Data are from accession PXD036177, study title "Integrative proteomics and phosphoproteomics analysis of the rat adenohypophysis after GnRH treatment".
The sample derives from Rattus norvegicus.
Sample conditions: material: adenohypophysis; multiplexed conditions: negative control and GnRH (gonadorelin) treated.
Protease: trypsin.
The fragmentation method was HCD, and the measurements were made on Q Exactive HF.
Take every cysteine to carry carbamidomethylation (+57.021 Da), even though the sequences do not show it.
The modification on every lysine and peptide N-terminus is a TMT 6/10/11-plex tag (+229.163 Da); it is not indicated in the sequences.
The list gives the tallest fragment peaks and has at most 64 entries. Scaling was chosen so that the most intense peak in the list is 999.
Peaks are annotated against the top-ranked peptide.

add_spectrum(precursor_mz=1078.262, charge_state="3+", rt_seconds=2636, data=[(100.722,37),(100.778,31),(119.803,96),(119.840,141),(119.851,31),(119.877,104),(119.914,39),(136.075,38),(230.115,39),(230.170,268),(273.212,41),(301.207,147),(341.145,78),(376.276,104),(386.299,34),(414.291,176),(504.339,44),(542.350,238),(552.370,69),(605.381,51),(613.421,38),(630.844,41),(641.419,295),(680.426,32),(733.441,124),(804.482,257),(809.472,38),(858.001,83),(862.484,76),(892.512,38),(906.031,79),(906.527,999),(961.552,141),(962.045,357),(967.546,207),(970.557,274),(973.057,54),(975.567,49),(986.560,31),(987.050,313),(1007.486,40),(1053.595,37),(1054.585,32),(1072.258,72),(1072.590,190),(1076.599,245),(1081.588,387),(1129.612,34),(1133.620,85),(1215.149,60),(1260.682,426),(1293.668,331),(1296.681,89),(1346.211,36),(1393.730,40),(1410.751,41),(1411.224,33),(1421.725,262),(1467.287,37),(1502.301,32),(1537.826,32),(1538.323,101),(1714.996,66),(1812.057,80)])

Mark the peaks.
376.276 y_1
504.339 y_2
605.381 y_3
733.441 y_5
862.484 y_6
975.567 y_7
1260.682 y_10
630.844 y_10^2
809.472 y_11^2
1714.996 y_12
858.001 y_12^2
1812.057 y_13
906.527 y_13^2
970.557 y_14^2
1076.599 y_16^2
1133.620 y_17^2
1215.149 y_18^2
1296.681 y_19^2
1346.211 y_20^2
301.207 b_1
414.291 b_2
542.350 b_3
641.419 b_4
804.482 b_5
967.546 b_6
1081.588 b_7
1293.668 b_9
1421.725 b_10
987.050 b_13^2
1129.612 b_16^2
961.552 y_14-H2O^2
962.045 y_14-NH3^2
273.212 a_1
386.299 a_2
613.421 a_4
1053.595 a_7
1393.730 a_10
1072.258 precursor-H2O^3
1072.590 precursor-NH3^3
230.115 internal TQ
341.145 internal PDQ
552.370 internal PPK
680.426 internal QPPK
892.512 internal PDQPPK
136.075 immonium Y
230.170 intact tag

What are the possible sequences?
AIQVYYNPDQPPKPGMIEGATQK [0.99]